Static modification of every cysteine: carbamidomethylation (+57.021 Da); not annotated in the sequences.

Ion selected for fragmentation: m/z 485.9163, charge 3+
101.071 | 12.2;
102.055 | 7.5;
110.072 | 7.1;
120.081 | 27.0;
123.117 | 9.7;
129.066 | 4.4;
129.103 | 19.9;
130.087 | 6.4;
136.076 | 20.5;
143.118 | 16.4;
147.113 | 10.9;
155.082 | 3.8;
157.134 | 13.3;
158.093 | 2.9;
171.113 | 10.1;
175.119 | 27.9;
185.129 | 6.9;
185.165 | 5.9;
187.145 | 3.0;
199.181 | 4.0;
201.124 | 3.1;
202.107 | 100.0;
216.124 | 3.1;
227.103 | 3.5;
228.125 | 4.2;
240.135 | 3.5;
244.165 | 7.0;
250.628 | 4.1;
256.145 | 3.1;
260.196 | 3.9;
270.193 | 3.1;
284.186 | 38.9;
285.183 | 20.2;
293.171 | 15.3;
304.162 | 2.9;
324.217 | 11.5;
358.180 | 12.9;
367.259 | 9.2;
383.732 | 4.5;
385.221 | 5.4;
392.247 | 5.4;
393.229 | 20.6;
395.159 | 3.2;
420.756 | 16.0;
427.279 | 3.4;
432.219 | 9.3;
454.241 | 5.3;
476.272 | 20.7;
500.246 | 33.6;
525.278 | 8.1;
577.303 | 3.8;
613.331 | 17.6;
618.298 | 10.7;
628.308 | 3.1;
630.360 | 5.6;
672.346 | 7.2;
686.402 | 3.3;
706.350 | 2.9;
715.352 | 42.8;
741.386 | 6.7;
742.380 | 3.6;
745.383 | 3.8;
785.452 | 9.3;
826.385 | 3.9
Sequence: IRN(deam)DIQPWQER
Probability correct: 99%
Modifications: deamidation on N3 | Calculated mass: 1454.7266 Da | Mass error: +0.3 ppm | Share of listed intensity explained: 28% | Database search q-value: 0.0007 | Protein match: Photosystem II CP43 reaction center protein (psbC, D1J6Z5) | Organism: Ectocarpus siliculosus | Stretches of unproven order: I1-R2
Peak annotations:
101.071 | 12.2 Imm-Q;
102.055 | 7.5 Imm-E;
110.072 | 7.1 ?;
120.081 | 27.0 ?;
123.117 | 9.7 ?;
129.066 | 4.4 ?;
129.103 | 19.9 ?;
130.087 | 6.4 ?;
136.076 | 20.5 ?;
143.118 | 16.4 ?;
147.113 | 10.9 ?;
155.082 | 3.8 ?;
157.134 | 13.3 ?;
158.093 | 2.9 y1-NH3;
171.113 | 10.1 ?;
175.119 | 27.9 y1;
185.129 | 6.9 ?;
185.165 | 5.9 ?;
187.145 | 3.0 ?;
199.181 | 4.0 ?;
201.124 | 3.1 ?;
202.107 | 100.0 ?;
216.124 | 3.1 ?;
227.103 | 3.5 ?;
228.125 | 4.2 ?;
240.135 | 3.5 ?;
244.165 | 7.0 ?;
250.628 | 4.1 b4 2+;
256.145 | 3.1 ?;
260.196 | 3.9 ?;
270.193 | 3.1 b2;
284.186 | 38.9 ?;
285.183 | 20.2 ?;
293.171 | 15.3 ?;
304.162 | 2.9 y2;
324.217 | 11.5 ?;
358.180 | 12.9 y5 2+;
367.259 | 9.2 ?;
383.732 | 4.5 ?;
385.221 | 5.4 b3;
392.247 | 5.4 ?;
393.229 | 20.6 ?;
395.159 | 3.2 ?;
420.756 | 16.0 ?;
427.279 | 3.4 ?;
432.219 | 9.3 y3;
454.241 | 5.3 ?;
476.272 | 20.7 ?;
500.246 | 33.6 b4;
525.278 | 8.1 ?;
577.303 | 3.8 ?;
613.331 | 17.6 b5;
618.298 | 10.7 y4;
628.308 | 3.1 ?;
630.360 | 5.6 ?;
672.346 | 7.2 ?;
686.402 | 3.3 ?;
706.350 | 2.9 ?;
715.352 | 42.8 y5;
741.386 | 6.7 b6;
742.380 | 3.6 ?;
745.383 | 3.8 ?;
785.452 | 9.3 ?;
826.385 | 3.9 y6-NH3

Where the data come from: The sample was sourced from Ectocarpus siliculosus. Recorded for this sample: strain: Ec32; material: histones from isolated nuclei; extract: acid-extracted histones, SDS-PAGE gel band, protease digest. The peptides come from proteins digested with trypsin. MS instrument: Q Exactive HF-X | fragmentation: HCD.